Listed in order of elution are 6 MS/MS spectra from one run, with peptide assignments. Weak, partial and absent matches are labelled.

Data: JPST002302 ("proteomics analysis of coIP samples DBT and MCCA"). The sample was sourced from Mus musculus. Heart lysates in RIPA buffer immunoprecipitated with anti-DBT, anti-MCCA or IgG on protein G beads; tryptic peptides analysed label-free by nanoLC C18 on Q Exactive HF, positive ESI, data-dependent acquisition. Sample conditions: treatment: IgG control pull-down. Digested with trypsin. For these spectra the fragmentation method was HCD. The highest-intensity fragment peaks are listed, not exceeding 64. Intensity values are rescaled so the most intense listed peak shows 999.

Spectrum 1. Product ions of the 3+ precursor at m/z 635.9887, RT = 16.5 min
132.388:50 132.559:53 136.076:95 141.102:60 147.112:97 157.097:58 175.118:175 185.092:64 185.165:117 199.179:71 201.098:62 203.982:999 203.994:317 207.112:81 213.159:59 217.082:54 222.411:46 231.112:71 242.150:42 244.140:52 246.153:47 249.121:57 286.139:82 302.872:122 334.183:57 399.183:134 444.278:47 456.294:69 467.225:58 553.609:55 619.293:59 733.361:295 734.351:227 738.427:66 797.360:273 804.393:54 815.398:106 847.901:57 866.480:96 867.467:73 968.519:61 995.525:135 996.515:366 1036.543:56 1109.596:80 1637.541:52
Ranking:
* VLSRPNAQ[+0.9840]ELPSM[+15.9949]YQR | 0.75
* VLSRPNAQ[+0.9840]ELP[+15.9949]SMYQR | 0.05
Fragment matches (top candidate): [(996.515, "b9"), (733.361, "y6-CH4SO"), (797.360, "y6"), (175.118, "y1"), (399.183, "y6 2+"), (185.165, "a2"), (136.076, "immonium Y"), (1109.596, "b10"), (867.467, "b8"), (456.294, "b4"), (738.427, "b7"), (968.519, "a9"), (213.159, "b2")]

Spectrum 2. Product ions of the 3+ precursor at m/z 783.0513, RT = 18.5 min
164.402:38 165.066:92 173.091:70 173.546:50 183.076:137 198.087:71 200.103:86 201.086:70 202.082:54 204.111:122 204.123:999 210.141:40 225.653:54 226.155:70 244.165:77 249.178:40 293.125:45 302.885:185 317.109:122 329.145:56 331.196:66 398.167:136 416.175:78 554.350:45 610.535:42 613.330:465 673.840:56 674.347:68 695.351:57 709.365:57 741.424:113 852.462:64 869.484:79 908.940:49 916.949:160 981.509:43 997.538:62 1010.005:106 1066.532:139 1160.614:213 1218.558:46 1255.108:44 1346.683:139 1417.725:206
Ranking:
* [+42.0106]-ASQSVSNDVAWYQQKPGQSPK | 0.85
Fragment matches: [(613.330, "y6"), (1160.614, "y10"), (1417.725, "y12"), (916.949, "y16 2+"), (1346.683, "y11"), (183.076, "b2-H2O"), (398.167, "b4-H2O"), (317.109, "SND internal"), (741.424, "y7"), (1010.005, "y18 2+"), (869.484, "y8"), (416.175, "b4"), (244.165, "y2"), (173.091, "a2"), (226.155, "y2-H2O"), (201.086, "b2"), (674.347, "y11 2+ 13C"), (331.196, "y3"), (852.462, "y8-NH3"), (997.538, "y9"), (709.365, "y12 2+"), (329.145, "b3"), (673.840, "y11 2+"), (202.082, "SN internal")]

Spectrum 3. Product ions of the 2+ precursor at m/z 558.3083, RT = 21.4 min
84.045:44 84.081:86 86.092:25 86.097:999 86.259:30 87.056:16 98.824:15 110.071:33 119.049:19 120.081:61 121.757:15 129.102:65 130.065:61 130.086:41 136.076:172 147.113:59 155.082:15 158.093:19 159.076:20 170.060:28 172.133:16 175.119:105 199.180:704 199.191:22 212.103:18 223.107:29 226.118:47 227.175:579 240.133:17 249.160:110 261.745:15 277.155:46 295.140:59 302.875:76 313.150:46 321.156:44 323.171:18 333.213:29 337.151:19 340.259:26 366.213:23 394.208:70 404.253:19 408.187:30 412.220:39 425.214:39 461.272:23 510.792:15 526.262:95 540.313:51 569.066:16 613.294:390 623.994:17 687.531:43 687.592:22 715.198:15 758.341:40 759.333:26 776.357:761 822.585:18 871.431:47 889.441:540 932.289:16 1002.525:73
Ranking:
* LLIYSTSYR | 0.75
Fragment matches: [(86.097, "immonium L/I"), (776.357, "y6"), (199.180, "a2"), (227.175, "b2"), (889.441, "y7"), (613.294, "y5"), (136.076, "immonium Y"), (249.160, "IY-CO internal"), (175.119, "y1"), (526.262, "y4"), (1002.525, "y8"), (871.431, "y7-H2O"), (277.155, "IY internal"), (321.156, "y2-NH3"), (758.341, "y6-H2O"), (425.214, "y3"), (408.187, "y3-NH3"), (759.333, "y6-NH3"), (340.259, "b3"), (158.093, "y1-NH3")]

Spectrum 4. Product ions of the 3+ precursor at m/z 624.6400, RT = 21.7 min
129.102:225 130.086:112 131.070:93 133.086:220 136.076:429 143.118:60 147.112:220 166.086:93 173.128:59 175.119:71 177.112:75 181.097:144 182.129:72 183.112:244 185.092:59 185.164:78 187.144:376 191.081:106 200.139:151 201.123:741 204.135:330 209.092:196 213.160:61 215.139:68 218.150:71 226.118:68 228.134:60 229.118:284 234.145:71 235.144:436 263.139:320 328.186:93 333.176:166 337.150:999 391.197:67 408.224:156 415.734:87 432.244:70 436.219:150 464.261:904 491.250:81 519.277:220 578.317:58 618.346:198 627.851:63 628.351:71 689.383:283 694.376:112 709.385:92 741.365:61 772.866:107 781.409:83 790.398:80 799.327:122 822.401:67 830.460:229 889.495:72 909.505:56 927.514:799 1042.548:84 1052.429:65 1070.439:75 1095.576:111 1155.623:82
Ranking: unassigned

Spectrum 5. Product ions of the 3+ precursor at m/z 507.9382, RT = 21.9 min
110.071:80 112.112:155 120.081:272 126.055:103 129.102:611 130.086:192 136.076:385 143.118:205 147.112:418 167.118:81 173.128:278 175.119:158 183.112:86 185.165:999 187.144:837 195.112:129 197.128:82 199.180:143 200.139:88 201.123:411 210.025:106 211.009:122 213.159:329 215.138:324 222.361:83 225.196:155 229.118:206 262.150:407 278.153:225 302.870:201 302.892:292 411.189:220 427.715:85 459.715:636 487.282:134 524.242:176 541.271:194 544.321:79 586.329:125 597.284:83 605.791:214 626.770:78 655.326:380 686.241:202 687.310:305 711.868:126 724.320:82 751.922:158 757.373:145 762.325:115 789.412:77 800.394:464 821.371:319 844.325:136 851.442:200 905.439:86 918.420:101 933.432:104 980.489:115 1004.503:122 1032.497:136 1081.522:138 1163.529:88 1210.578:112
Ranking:
* VLVETEGPAGVAVMK with a sodium ion in place of a proton (+21.982 Da); the site is not settled | 0.90
Fragment matches: [(185.165, "a2"), (129.102, "y1-H2O"), (147.112, "y1"), (655.326, "y13 2+"), (213.159, "b2"), (278.153, "y2"), (605.791, "y12 2+"), (541.271, "y11 2+"), (130.086, "y1-NH3"), (1081.522, "y11"), (711.868, "y14 2+"), (980.489, "y10"), (1210.578, "y12"), (597.284, "y12-NH3 2+")]

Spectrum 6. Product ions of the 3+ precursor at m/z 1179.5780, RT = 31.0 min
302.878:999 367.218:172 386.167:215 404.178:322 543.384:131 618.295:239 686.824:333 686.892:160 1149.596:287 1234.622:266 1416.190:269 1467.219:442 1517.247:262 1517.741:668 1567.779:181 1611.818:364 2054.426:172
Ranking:
* SSTGAVTTSNYANWVQ[+0.9840]EKPDHLFTGLIGGTNNR | 0.35
* SSTGAVTTSNYAN[+0.9840]WVQEKPDHLFTGLIGGTNNR | 0.35
* SSTGAVTTSNYANWVQEKPDHLFTGLIGGTNNR as its M+1 isotope | 0.15
Fragment matches (top candidate): [(1517.741, "y27 2+"), (1467.219, "y26 2+"), (1611.818, "y15"), (404.178, "b5"), (1149.596, "y11"), (1234.622, "y22 2+"), (1517.247, "b29 2+"), (618.295, "y6"), (386.167, "b5-H2O"), (1567.779, "b30 2+")]